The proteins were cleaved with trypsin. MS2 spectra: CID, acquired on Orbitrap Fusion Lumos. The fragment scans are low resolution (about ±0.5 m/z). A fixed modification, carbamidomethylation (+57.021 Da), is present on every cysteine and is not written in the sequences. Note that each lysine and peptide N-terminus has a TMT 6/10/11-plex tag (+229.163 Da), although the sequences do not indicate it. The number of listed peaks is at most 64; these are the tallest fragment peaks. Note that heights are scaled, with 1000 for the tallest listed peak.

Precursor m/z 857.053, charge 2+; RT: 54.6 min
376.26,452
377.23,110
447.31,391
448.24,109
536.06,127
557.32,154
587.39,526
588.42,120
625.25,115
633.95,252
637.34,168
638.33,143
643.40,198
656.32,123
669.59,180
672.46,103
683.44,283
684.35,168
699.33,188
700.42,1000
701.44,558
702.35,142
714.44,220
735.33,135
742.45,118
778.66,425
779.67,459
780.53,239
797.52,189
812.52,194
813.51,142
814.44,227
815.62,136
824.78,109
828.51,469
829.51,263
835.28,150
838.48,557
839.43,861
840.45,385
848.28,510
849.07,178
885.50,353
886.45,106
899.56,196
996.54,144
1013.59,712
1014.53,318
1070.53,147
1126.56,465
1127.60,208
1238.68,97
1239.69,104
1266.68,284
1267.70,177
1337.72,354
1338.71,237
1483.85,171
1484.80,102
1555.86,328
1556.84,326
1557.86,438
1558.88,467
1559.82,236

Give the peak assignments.
376.26 = y1, 447.31 = y2, 643.40 = y4, 814.44 = y6, 885.50 = y7, 1013.59 = y8, 1126.56 = y9, 587.39 = b1, 828.51 = b3, 899.56 = b4, 1070.53 = b6, 1266.68 = b8, 633.95 = b8^2, 1337.72 = b9, 669.59 = b9^2, 683.44 = b2-NH3, 672.46 = a2, 700.42 = y5 or b2, 996.54 = b5-NH3 or y8-NH3, 848.28 = precursor-H2O^2, 377.23 = y1 13C, 448.24 = y2 13C, 588.42 = b1 13C, 815.62 = y6 13C, 829.51 = b3 13C, 886.45 = y7 13C, 1014.53 = y8 13C, 1127.60 = y9 13C, 1267.70 = b8 13C, 1338.71 = b9 13C

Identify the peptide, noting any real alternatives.
KLQANGPVAK
Estimated probability: 99%